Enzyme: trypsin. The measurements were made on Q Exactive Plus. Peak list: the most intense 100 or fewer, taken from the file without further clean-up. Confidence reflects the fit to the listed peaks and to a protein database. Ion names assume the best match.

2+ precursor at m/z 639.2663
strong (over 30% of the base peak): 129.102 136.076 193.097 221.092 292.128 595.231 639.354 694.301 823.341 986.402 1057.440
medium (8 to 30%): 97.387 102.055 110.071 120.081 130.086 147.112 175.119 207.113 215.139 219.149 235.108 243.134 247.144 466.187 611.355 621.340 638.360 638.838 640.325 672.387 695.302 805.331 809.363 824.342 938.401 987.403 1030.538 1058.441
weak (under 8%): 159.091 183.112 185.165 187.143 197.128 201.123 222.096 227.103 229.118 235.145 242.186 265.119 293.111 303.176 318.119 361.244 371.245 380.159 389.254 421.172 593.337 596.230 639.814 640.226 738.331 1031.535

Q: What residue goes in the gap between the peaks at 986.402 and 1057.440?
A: The gap equals 71.038 and corresponds to alanine (A), which has a residue mass of 71.037.

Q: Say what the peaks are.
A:
m/z 102.055: Imm-E
m/z 136.076: Imm-Y
m/z 175.119: y1
m/z 193.097: a2
m/z 201.123: int. EV-CO
m/z 207.113: int. YA-CO
m/z 221.092: b2
m/z 222.096: b2 13C
m/z 229.118: int. EV
m/z 235.108: int. YA
m/z 265.119: int. YE-CO
m/z 292.128: b3
m/z 293.111: int. YE
m/z 318.119: y2-NH3
m/z 466.187: y3
m/z 595.231: y4
m/z 596.230: y4 13C
m/z 694.301: y5
m/z 695.302: y5 13C
m/z 805.331: y6-H2O
m/z 823.341: y6
m/z 824.342: y6 13C
m/z 986.402: y7
m/z 987.403: y7 13C
m/z 1057.440: y8
m/z 1058.441: y8 13C

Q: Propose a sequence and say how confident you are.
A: GYAYEVEMC(cam)R
How sure: confident
Also possible: none found

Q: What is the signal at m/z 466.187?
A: m/z 466.187 represents y3, namely the last 3 residues (MCR), charge 1+.

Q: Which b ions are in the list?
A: b2 and b3.

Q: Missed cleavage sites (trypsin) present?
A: No site was missed.